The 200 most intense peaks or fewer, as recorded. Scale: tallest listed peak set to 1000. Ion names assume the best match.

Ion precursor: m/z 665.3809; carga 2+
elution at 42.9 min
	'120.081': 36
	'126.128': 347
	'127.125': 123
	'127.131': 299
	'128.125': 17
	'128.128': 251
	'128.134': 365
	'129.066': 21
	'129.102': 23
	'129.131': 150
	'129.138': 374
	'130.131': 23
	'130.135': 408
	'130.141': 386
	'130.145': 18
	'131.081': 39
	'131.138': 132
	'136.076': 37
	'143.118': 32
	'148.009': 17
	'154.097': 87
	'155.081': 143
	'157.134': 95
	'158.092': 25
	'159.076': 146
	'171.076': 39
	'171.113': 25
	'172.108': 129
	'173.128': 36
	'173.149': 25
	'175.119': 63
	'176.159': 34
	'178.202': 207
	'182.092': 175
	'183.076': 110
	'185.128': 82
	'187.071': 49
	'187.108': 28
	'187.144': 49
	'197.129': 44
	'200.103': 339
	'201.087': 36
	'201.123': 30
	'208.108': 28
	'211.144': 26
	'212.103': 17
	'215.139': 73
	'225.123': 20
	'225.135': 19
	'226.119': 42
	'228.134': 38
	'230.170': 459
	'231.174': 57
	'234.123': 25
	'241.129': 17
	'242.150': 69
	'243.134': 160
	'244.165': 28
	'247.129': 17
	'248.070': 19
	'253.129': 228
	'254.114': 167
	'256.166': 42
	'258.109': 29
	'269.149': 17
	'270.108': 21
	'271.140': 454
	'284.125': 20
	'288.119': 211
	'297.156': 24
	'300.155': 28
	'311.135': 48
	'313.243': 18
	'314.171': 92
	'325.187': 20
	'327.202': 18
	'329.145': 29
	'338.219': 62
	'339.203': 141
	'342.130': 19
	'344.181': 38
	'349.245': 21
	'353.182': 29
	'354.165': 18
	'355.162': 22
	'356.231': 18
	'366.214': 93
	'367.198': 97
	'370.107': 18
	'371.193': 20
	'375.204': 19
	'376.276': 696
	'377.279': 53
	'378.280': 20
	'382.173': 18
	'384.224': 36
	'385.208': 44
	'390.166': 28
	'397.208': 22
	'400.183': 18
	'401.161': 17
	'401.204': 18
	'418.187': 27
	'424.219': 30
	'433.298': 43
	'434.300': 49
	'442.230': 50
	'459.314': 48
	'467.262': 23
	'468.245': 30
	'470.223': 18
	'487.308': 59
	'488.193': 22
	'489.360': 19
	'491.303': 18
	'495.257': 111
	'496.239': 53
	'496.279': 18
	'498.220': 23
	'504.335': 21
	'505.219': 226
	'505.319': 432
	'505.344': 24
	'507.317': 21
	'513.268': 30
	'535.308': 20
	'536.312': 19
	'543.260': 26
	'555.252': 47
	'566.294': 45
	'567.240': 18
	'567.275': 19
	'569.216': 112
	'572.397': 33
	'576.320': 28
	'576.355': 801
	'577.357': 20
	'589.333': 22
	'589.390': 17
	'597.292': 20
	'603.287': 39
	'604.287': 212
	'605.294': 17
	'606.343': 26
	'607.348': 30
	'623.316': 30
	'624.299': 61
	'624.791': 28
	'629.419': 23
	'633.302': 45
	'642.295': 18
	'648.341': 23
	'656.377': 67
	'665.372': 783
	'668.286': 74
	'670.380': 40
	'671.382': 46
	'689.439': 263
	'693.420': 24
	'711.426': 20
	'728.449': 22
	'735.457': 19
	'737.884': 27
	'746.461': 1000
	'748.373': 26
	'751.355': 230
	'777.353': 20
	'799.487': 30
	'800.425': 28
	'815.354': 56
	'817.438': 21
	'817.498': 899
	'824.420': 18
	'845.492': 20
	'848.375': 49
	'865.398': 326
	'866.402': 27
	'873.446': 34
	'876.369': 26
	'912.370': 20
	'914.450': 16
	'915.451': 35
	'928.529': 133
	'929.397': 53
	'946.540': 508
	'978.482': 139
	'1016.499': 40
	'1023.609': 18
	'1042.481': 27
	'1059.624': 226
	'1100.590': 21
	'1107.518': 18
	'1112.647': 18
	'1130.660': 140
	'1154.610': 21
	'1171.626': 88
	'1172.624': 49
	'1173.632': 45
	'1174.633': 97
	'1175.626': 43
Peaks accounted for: reporter 126.128, reporter 127.125, reporter 127.131, reporter 128.125, reporter 128.128, reporter 128.134, int(AG) 129.066, reporter 129.131, reporter 129.138, reporter 130.131, reporter 130.135, reporter 130.141, reporter 130.145, reporter 131.138, int(GL-CO) 143.118, int(AL-CO) 157.134, int(GL) 171.113, a(2) 172.108, b(2)-H2O 182.092, b(2)-NH3 183.076, int(AL) 185.128, b(2) 200.103, int(EA) 201.087, int(LE-CO) 215.139, int(LE-H2O) 225.123, cleaved tag 230.170, cleaved tag isotope 231.174, int(AGL) 242.150, int(LE) 243.134, b(3)-H2O 253.129, b(3)-NH3 254.114, int(AAL) 256.166, int(EAG) 258.109, b(3) 271.140, int(ALE) 314.171, a(4) 356.231, b(4)-H2O 366.214, b(4)-NH3 367.198, int(LEAG) 371.193, y(1) 376.276, y(1) isotope 377.279, y(1) 2nd isotope 378.280, b(4) 384.224, int(AALE) 385.208, y(2)-H2O 487.308, b(5)-H2O 495.257, b(5)-NH3 496.239, y(2) 505.319, b(5) 513.268, b(6)-H2O 566.294, b(6)-NH3 567.275, y(3) 576.355, y(3) isotope 577.357, b(7)-H2O 623.316, b(7)-NH3 624.299, precursor-H2O++ 656.377, y(4) 689.439, y(5)-H2O 728.449, y(5) 746.461, y(6)-H2O 799.487, y(6) 817.498, y(7)-H2O 928.529, y(7) 946.540, y(8) 1059.624, y(9)-H2O 1112.647, y(9) 1130.660
Candidate peptides:
#1 QAALEAGLAEK[TMT6plex] | 99%
Mods: a TMT 6/10/11-plex tag on K11
Formula: C55[13C]4H101N14[15N]O19
Precursor error: -2.3 ppm
Cleavages seen: 9 of 10
Protein's organism: Mus musculus
Observed mass: 1328.747 Da
Residues whose order the peaks leave open: Q1-A2

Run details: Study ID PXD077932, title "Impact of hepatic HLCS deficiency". This one is from Mus musculus. Conditions of this sample: run type: fraction series; material: liver; genotype: Hlcs floxed; time: 24 h fasted; tmt mix: eGFP-injected control and iCre-injected Hlcs liver knockout; fraction: 10. Proteins were subjected to digestion with trypsin. How were the spectra acquired? On Orbitrap Fusion Lumos, using HCD.